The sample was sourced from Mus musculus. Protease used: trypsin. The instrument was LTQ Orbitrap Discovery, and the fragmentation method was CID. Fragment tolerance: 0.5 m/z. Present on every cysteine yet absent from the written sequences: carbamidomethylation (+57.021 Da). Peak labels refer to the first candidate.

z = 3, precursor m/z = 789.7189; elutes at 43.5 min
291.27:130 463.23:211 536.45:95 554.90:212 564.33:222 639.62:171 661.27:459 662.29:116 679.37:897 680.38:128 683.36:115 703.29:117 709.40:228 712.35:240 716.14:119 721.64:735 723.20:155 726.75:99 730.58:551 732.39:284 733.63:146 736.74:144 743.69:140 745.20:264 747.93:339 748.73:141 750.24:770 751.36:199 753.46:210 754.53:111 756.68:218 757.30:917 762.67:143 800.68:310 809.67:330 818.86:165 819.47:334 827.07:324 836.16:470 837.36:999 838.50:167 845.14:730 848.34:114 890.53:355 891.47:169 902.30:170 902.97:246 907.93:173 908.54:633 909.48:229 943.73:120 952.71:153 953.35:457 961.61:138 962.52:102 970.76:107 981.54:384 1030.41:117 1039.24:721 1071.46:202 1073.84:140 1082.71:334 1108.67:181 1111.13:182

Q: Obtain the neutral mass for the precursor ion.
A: 2366.135 Da, obtained as 3 × (m/z − 1.00728).

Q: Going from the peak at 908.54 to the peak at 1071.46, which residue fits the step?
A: Gap 162.92: tyrosine (Y), residue mass 163.06.

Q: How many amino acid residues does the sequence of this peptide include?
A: Length: 23 residues.

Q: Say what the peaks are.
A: 291.27 is y3 +SGK | 463.23 is y5 +GD | 564.33 is y6 +T | 679.37 is y7 +D | 750.24 is y8 +A | 837.36 is y9 +S | 908.54 is y10 +A | 1071.46 is y11 +Y | 536.45 is y11++ | 848.34 is b8 | 961.61 is b9 +L | 1108.67 is b10 +F | 554.90 is b10++ | 730.58 is b13++ +STY | 809.67 is b15++ +AS | 845.14 is b16++ +A | 953.35 is b18++ +DT | 981.54 is b19++ +G | 1039.24 is b20++ +D | 1082.71 is b21++ +S | 1111.13 is b22++ +G | 732.39 is y8-H2O | 721.64 is b13-H2O++ | 800.68 is b15-H2O++ | 836.16 is b16-H2O++ | 680.38 is y7 isotope | 751.36 is y8 isotope | 838.50 is y9 isotope | 909.48 is y10 isotope | 962.52 is b9 isotope

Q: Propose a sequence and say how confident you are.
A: SSLKLM[Oxidation]ATLFSTYASADTGDSGK
Posterior probability: 0.99

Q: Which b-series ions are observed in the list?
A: b8, b9, b10, b13, b15, b16, b18, b19, b20, b21 and b22.